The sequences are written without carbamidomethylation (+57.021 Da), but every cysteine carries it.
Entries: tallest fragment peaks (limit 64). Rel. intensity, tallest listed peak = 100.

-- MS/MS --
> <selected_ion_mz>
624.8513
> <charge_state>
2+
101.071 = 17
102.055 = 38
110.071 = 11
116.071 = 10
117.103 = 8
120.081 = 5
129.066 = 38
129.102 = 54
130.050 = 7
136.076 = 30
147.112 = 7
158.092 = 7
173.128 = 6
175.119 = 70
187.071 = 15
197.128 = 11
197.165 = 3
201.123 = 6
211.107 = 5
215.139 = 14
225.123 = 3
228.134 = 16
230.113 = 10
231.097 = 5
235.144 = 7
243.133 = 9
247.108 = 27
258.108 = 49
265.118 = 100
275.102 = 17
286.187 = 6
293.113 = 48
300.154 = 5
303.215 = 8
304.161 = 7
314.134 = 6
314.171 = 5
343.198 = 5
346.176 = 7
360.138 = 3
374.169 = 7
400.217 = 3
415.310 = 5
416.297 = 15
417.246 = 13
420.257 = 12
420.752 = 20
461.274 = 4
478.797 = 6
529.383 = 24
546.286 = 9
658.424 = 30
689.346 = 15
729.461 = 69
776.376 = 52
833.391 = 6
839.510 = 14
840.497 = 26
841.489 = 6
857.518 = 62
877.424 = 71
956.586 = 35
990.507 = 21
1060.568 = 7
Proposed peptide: EYVQAELLKR
Conf.: very strong, 99%
Next best: none in contention
Modified residues: none
Intensity explained: 57%
Bond coverage: 8 of 9
Protein match: Clustered mitochondria protein homolog (clu1, Q7RY84)
Organism: Neurospora crassa
Measured neutral mass: 1247.688 Da
Marked peaks: Imm-Q 101.071, a1 102.055, Imm-Y 136.076, y1-NH3 158.092, y1 175.119, internal EL-CO 215.139, internal EL-H2O 225.123, internal VQ 228.134, internal EL 243.133, a2 265.118, b2-H2O 275.102, y2-NH3 286.187, b2 293.113, y2 303.215, internal AEL 314.171, b3-H2O 374.169, y3 416.297, y7-H2O^2 420.257, y7-NH3^2 420.752, y8^2 478.797, y4 529.383, y5 658.424, y6 729.461, y7-H2O 839.510, y7-NH3 840.497, y7 857.518, y8 956.586

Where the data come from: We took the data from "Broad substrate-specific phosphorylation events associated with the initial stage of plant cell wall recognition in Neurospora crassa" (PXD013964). The sample was taken from Neurospora crassa. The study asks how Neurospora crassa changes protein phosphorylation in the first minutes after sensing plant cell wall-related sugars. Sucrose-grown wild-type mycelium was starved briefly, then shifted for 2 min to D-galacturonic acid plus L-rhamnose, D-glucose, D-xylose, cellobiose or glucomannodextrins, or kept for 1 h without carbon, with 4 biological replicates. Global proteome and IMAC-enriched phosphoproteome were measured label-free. Recorded for this sample: strain: FGSC 2489; genotype: wild type; medium: Vogel's salts, pre-grown on 2% sucrose; treatment: glucomannodextrins; dose: 2 mM; time: 2 minute. The sample was digested using trypsin. The instrument was Q Exactive.